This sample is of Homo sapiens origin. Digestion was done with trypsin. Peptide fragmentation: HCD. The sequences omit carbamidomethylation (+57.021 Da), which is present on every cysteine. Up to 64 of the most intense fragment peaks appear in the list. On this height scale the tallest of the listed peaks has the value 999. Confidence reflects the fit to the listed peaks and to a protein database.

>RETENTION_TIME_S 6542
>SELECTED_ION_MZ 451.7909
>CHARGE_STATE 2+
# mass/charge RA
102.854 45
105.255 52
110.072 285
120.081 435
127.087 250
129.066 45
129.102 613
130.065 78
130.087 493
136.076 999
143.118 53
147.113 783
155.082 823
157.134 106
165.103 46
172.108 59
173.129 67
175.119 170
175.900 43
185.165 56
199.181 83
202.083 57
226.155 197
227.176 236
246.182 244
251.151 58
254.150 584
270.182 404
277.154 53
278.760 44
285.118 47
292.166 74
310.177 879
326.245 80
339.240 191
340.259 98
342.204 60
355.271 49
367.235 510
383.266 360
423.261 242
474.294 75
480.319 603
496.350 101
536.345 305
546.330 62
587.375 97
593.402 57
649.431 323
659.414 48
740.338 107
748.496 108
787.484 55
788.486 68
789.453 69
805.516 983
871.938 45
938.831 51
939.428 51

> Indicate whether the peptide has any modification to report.
No.

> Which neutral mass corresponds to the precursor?
With 1.00728 as the proton mass, (m/z − 1.00728) × 2 = 901.567 Da.

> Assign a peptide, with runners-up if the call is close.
{"PGVLLIYK": "99%"}

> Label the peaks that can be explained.
- 136.076: Y immonium
- 805.516: y7
- 310.177: y2
- 155.082: b2
- 147.113: y1
- 129.102: y1-H2O
- 480.319: b5
- 254.150: b3
- 367.235: b4
- 130.087: y1-NH3
- 270.182: GVL internal
- 383.266: GVLL internal
- 649.431: y5
- 536.345: y4
- 127.087: a2
- 423.261: y3
- 227.176: LL internal
- 226.155: a3
- 339.240: a4
- 748.496: y6
- 340.259: LLI internal
- 199.181: LL-CO internal
- 326.245: VLL internal
- 292.166: y2-H2O
- 788.486: y7-NH3
- 593.402: b6
- 277.154: IY internal

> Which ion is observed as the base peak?
At m/z 136.076: Y immonium, corresponding to the immonium ion of tyrosine.

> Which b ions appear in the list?
b2, b3, b4, b5 and b6.